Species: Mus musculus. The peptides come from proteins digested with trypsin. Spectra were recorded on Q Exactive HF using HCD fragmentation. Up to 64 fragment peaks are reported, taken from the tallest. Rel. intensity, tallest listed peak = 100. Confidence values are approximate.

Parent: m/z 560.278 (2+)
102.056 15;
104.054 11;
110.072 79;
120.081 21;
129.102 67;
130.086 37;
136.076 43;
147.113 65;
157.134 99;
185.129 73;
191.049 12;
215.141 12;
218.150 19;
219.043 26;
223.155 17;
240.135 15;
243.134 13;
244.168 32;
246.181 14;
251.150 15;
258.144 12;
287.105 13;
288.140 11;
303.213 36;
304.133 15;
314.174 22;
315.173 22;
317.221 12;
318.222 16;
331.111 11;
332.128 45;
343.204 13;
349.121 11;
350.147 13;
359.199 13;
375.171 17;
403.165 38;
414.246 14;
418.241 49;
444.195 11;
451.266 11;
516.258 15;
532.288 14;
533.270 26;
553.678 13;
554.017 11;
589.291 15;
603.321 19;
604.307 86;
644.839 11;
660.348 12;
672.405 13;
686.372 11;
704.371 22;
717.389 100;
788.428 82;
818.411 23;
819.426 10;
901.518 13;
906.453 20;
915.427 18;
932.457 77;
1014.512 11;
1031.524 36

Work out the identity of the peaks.
147.11: y1 +K
303.21: y2 +R
418.24: y3 +D
533.27: y4 +D
604.31: y5 +A
717.39: y6 +L
359.20: y6^2
788.43: y7 +A
901.52: y8 +L
219.04: b2 +N(+0.98)C
332.13: b3 +L
403.17: b4 +A
129.10: y1-18
130.09: y1-17
191.05: a2
304.13: a3
375.17: a4
288.14: internal CLA

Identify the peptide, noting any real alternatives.
N(+0.98)CLALADDRK (98%)